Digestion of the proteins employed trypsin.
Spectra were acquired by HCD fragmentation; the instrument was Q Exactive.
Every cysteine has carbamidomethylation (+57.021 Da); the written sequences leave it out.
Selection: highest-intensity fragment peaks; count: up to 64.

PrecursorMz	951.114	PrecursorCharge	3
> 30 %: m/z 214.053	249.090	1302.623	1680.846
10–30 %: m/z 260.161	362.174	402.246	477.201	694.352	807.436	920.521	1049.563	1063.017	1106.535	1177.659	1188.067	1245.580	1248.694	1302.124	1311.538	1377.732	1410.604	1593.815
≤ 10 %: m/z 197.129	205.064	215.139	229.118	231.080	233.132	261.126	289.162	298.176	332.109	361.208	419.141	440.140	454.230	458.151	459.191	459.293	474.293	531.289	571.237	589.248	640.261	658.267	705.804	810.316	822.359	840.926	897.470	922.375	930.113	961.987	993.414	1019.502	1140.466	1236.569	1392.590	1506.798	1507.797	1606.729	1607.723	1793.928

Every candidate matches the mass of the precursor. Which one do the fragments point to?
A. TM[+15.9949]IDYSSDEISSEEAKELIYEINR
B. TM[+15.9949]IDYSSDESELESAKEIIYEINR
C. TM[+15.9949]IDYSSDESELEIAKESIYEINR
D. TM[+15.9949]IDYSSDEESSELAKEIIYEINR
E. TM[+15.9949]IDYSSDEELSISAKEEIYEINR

Answer: A, TM[+15.9949]IDYSSDEISSEEAKELIYEINR. Totals of matched b and y ions: 26 for A, 22 for B, 18 for C, 22 for D and 18 for E.

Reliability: 99%
Identified fragments:
mz,ion
289.16,y2 +NR
402.25,y3 +I
531.29,y4 +E
694.35,y5 +Y
807.44,y6 +I
920.52,y7 +L
1049.56,y8 +E
1177.66,y9 +K
1248.69,y10 +A
1377.73,y11 +E
1593.82,y13 +SE
1680.85,y14 +S
840.93,y14++
1793.93,y15 +I
897.47,y15++
961.99,y16++ +E
1019.50,y17++ +D
1063.02,y18++ +S
1106.54,y19++ +S
1188.07,y20++ +Y
1245.58,y21++ +D
1302.12,y22++ +I
249.09,b2 +TM[+15.9949]
362.17,b3 +I
477.20,b4 +D
640.26,b5 +Y
1236.57,y21-H2O++
231.08,b2-H2O
298.18,b3-CH4SO
459.19,b4-H2O
229.12,internal ID
233.13,internal M[+15.9949]I-CO
261.13,internal M[+15.9949]I
332.11,internal SDE
419.14,internal SSDE
1302.62,y22++ isotope